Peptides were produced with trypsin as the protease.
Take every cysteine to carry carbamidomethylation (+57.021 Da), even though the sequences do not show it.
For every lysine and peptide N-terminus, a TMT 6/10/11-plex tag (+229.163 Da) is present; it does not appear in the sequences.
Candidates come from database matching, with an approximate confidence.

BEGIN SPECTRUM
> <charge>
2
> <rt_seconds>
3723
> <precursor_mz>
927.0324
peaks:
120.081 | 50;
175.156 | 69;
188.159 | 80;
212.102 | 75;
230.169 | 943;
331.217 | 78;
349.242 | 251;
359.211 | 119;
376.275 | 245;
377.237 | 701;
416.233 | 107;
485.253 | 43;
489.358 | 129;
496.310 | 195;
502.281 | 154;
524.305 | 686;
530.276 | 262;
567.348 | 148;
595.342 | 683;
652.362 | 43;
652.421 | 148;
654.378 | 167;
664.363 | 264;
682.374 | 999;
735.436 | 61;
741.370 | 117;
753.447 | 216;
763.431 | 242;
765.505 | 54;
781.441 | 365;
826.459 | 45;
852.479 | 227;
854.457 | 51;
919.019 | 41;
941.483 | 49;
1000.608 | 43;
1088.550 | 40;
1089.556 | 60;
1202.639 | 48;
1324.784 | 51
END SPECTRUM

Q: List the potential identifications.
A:
  EGNPNLSFIYLK: confident, 99%

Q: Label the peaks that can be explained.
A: whole tag (230.169), b3 (530.276), y1 (376.275), a3 (502.281), y3 (652.421), y2 (489.358), b1 (359.211), b5 (741.370), b2 (416.233), a1 (331.217), y4 (765.505), b6 (854.457), Imm-F (120.081), b7 (941.483), a6 (826.459), b8 (1088.550)

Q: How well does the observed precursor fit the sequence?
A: That is an error of +0.1 ppm, since the calculated m/z is 927.0323.

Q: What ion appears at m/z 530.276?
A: m/z 530.276 is identified as b3, representing the first 3 residues (EGN), charge 1+.

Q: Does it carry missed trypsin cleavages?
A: Missed sites: 0.